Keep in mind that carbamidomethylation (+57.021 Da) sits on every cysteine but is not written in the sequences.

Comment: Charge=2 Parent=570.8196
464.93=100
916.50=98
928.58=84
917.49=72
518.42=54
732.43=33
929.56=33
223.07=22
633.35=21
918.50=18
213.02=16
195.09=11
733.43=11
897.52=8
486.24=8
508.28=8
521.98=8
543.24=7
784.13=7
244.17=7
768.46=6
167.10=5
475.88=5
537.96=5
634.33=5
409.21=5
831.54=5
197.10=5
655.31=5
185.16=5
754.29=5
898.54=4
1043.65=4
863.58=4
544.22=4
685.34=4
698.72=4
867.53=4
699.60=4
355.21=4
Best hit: PDPVVFLEPK
Match confidence: confident, 99%
Competing matches: none in contention
Chemical formula: C55H85N11O15; Calculated monoisotopic mass: 1139.6227 Da; Intensity explained: 53%; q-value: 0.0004; Protein match: Pyruvate dehydrogenase (Lipoamide) e1-beta chain (pdhB, Q601D8); Observed mass: 1139.625 Da; Peptide ends: one end was not made by the enzyme; Residues the ladder does not order: P9-K10
Labelled peaks:
mz,ion
185.16,a_2
195.09,b_2-H2O
213.02,b_2
244.17,y_2
355.21,y_3-H2O
409.21,b_4
464.93,y_8^2
486.24,y_4
508.28,b_5
633.35,y_5
634.33,y_5 M+1
655.31,b_6
732.43,y_6
733.43,y_6 M+1
768.46,b_7
831.54,y_7
897.52,b_8
898.54,b_8 M+1
928.58,y_8
929.56,y_8 M+1
1043.65,y_9

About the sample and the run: Species listed for the study: Mesomycoplasma hyopneumoniae 232 and Mycoplasma feriruminatoris. The protease here was trypsin. Instrument: LTQ Orbitrap Velos, CID. MS2 resolution: low (0.5 m/z tolerance).